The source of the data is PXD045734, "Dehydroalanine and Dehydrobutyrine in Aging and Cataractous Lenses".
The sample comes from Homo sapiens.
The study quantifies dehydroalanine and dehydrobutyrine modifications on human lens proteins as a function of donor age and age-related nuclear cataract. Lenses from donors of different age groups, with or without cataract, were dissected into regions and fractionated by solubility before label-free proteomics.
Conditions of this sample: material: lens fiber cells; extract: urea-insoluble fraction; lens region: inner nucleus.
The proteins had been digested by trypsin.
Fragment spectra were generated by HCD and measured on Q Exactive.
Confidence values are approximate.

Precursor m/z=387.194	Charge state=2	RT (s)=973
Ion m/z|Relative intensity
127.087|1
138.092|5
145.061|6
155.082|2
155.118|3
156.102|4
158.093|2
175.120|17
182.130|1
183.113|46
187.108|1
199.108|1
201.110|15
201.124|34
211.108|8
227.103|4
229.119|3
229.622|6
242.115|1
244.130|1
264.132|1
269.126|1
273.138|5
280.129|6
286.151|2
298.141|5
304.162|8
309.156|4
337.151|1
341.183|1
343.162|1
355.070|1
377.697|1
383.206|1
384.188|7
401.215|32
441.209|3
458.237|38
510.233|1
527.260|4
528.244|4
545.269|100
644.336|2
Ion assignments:
m/z 175.120: y_1 +R
m/z 304.162: y_2 +E
m/z 401.215: y_3 +P
m/z 458.237: y_4 +G
m/z 229.622: y_4 2+
m/z 545.269: y_5 +S
m/z 273.138: y_5 2+
m/z 229.119: b_2 +VE
m/z 158.093: y_1-NH3
m/z 286.151: y_2-H2O
m/z 383.206: y_3-H2O
m/z 384.188: y_3-NH3
m/z 441.209: y_4-NH3
m/z 527.260: y_5-H2O
m/z 528.244: y_5-NH3
m/z 264.132: y_5-H2O 2+
m/z 211.108: b_2-H2O
m/z 298.141: b_3-H2O
m/z 201.124: a_2
m/z 127.087: internal GP-CO
m/z 145.061: internal SG
m/z 155.082: internal GP
m/z 199.108: internal PE-CO
m/z 227.103: internal PE
m/z 242.115: internal SGP
Proposed peptide: VESGPER
Probability: 0.40
Could also be: VESGEPR (prob. 0.20); EVSGEPR (prob. 0.15); another sequence or form (prob. 0.25)
These differ by one swap of neighbours.